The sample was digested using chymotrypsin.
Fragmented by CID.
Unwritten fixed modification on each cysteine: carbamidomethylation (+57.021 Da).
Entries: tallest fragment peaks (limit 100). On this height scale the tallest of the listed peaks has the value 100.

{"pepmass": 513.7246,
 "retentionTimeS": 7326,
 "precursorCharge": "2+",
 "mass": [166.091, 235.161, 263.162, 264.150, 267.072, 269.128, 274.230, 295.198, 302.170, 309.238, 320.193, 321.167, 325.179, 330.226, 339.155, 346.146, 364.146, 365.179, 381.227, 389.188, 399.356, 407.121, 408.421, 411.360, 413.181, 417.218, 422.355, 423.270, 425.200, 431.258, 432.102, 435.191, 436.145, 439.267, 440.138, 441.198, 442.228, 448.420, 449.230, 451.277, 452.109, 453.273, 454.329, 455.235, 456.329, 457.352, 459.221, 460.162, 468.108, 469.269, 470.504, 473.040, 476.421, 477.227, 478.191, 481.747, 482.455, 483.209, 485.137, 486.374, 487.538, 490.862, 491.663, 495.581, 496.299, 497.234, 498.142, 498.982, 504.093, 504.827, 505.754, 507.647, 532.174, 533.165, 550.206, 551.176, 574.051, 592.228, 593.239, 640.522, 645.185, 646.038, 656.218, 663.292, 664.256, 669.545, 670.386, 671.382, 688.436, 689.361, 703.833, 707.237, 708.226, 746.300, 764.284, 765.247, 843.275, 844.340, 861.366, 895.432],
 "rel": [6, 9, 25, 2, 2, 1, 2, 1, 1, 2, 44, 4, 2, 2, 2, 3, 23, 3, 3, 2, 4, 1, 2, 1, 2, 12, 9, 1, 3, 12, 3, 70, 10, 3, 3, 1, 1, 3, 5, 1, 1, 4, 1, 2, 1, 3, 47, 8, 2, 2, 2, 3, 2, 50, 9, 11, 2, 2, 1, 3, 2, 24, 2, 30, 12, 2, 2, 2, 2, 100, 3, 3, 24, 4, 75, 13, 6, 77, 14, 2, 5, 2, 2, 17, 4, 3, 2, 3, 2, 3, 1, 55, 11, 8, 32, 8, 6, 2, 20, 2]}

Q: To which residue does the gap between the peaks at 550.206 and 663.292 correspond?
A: The interval measures 113.086 and matches leucine or isoleucine (L/I), residue mass 113.084.

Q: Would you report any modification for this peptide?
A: No, none.

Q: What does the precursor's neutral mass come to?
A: 1025.435 Da. Working: subtract the proton mass 1.00728 from the m/z, then multiply by 2.

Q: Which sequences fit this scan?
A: DFTLDDGPF
Estimated confidence: high

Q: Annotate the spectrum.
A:
y1 166.091
y4 435.191
y5 550.206
y6 663.292
b3 364.146
b4 477.227
b7 764.284
b8 861.366
b3-H2O 346.146
b4-H2O 459.221
b7-H2O 746.300
a4 449.230